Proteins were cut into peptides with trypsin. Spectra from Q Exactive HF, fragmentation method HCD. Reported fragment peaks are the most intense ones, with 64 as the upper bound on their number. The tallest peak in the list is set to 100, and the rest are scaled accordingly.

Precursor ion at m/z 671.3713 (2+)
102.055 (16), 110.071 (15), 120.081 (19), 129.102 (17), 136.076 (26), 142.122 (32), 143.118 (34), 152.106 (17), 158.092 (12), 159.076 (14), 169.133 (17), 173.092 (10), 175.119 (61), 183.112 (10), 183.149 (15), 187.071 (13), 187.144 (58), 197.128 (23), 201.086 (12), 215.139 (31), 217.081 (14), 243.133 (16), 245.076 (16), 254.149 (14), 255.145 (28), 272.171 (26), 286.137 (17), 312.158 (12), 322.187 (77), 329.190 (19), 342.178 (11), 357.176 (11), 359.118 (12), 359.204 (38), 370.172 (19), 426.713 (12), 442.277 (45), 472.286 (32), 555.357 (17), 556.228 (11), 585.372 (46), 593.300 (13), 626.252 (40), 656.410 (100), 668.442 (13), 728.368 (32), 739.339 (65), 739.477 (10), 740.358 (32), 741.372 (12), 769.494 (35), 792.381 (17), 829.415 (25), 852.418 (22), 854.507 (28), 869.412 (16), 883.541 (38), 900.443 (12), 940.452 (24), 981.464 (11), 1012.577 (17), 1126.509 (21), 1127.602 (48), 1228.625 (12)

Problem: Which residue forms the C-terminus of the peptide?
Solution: Residue: arginine (R).

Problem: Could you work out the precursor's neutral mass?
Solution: Multiplying (m/z − 1.00728) by 2 gives a neutral mass of 1340.728 Da.

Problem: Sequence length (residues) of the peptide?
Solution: Number of residues: 12.

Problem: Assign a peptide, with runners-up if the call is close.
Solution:
1. LTDENLALLSPR - confident, 99%

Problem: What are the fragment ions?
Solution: y1 at 175.119; y2 at 272.171; y3 at 359.204; y4 at 472.286; y5 at 585.372; y6 at 656.410; y7 at 769.494; y8 at 883.541; y8^2 at 442.277; y9 at 1012.577; y10 at 1127.602; b2 at 215.139; y1-NH3 at 158.092; y2-NH3 at 255.145; y3-NH3 at 342.178; b2-H2O at 197.128; b3-H2O at 312.158; b5-NH3 at 556.228; a2 at 187.144; internal-TD at 217.081; internal-DE at 245.076; internal-ENL at 357.176; internal-DEN at 359.118; E immonium at 102.055

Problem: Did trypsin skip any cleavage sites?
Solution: None present.

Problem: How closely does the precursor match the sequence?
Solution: Compared with the calculated m/z (671.3723), the error amounts to -1.4 ppm.

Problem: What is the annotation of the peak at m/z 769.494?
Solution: It is y7 at m/z 769.494: the last 7 residues (LALLSPR), charge 1+.